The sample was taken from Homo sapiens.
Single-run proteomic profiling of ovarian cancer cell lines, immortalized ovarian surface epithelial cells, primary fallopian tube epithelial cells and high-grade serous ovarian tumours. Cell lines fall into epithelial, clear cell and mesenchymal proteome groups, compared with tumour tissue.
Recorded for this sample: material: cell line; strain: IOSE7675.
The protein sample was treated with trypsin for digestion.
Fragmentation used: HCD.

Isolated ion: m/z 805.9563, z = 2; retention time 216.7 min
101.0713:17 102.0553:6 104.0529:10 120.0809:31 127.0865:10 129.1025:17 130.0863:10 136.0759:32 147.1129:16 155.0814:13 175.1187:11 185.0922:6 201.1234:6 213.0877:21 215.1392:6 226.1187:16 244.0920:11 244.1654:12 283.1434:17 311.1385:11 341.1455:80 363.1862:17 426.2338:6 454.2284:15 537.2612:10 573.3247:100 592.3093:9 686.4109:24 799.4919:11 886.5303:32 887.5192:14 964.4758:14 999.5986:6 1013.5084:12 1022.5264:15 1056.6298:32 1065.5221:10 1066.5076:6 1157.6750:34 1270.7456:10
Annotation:
147.1129,y1
363.1862,y3
573.3247,y5
686.4109,y6
799.4919,y7
886.5303,y8
999.5986,y9
1056.6298,y10
1157.6750,y11
1270.7456,y12
213.0877,b2
341.1455,b3
454.2284,b4
129.1025,y1-H2O
130.0863,y1-NH3
537.2612,b5-H2O
185.0922,a2
426.2338,a4
201.1234,internal LS
215.1392,internal LT
244.0920,internal DQ
101.0713,immonium Q
102.0553,immonium E
Peptide: PDQLTGLSLLPLSEK
Est. probability: 99%
Molecular formula: C72H123N17O24 | Calculated monoisotopic mass: 1609.8927 Da | Error: +3.3 ppm | From protein: Plectin (PLEC, Q15149) | Taxon: Homo sapiens | Order not shown by the fragments: P1-D2, P11-L12, S13-E14